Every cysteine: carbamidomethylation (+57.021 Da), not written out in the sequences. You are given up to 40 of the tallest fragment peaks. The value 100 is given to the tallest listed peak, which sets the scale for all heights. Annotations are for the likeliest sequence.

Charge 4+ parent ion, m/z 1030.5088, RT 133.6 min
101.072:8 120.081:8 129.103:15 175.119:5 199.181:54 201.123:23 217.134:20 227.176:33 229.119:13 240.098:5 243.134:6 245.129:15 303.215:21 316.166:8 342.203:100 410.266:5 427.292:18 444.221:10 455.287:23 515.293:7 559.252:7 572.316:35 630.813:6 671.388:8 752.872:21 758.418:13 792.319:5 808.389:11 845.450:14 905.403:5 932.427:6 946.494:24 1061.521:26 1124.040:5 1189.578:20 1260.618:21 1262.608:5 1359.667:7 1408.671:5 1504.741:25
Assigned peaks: y(2) +RK (303.215) | y(4) +PD (515.293) | y(5) +G (572.316) | y(6) +V (671.388) | y(7) +S (758.418) | y(8) +S (845.450) | y(9) +T (946.494) | y(10) +D (1061.521) | y(11) +Q (1189.578) | y(12) +A (1260.618) | y(12)^2 (630.813) | y(14) +PF (1504.741) | y(14)^2 (752.872) | b(2) +IL (227.176) | b(3) +D (342.203) | b(4) +I (455.287) | y(1)-H2O (129.103) | y(15)-NH3^2 (808.389) | a(2) (199.181) | a(4) (427.292) | LD-CO internal (201.123) | PF-CO internal (217.134) | LD internal (229.119) | EL internal (243.134) | PF internal (245.129) | PFA internal (316.166) | QPFA internal (444.221) | PFAQD internal (559.252) | Imm-Q (101.072) | Imm-F (120.081)
Hits: {"ILDILGETCKSEPVKEESSELEQPFAQDTSSVGPDRK": "very likely, 90%"}
Modified residues: only the fixed ones | Elemental formula: C175H284N46O66S | Calculated monoisotopic mass: 4118.0001 Da | Backbone bonds with an ion: 14 of 36 | Observed mass: 4118.006 Da

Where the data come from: The sample was taken from Homo sapiens. Sample details: strain: HUVEC (primary human umbilical vein endothelial cells); material: endothelial cells; treatment: interleukin 1-beta; extract: nuclear protein fraction; method: label-free DDA, Q Exactive. Digestion was done with trypsin. Fragmentation | HCD.